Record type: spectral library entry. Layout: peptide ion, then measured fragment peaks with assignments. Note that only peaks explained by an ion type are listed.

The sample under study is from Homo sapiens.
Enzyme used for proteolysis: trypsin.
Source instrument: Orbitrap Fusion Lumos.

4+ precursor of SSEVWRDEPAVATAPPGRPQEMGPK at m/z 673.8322
> 175.071 = 8% (b2)
> 244.165 = 7% (y2)
> 286.103 = 12% (b3-H2O)
> 301.188 = 7% (y3)
> 304.114 = 9% (b3)
> 398.540 = 9% (y11³⁺)
> 415.200 = 5% (y4-NH3)
> 432.227 = 5% (y4)
> 495.225 = 5% (b8²⁺)
> 548.783 = 20% (y10²⁺)
> 579.269 = 10% (b10²⁺)
> 588.306 = 6% (y11-H2O²⁺)
> 588.799 = 11% (y11-NH3²⁺)
> 597.308 = 100% (y11²⁺)
> 620.282 = 9% (b11-NH3²⁺)
> 632.827 = 20% (y12²⁺)
> 709.865 = 7% (y14-H2O²⁺)
> 718.869 = 39% (y14²⁺)
> 768.401 = 16% (y15²⁺)
> 786.380 = 6% (y7)
> 961.437 = 8% (a8)
> 989.432 = 28% (b8)
> 1096.554 = 15% (y10)
> 1129.519 = 11% (a10)
> 1157.520 = 43% (b10)
> 1193.602 = 26% (y11)
> 1256.589 = 9% (b11)
Confidence: firm, 99%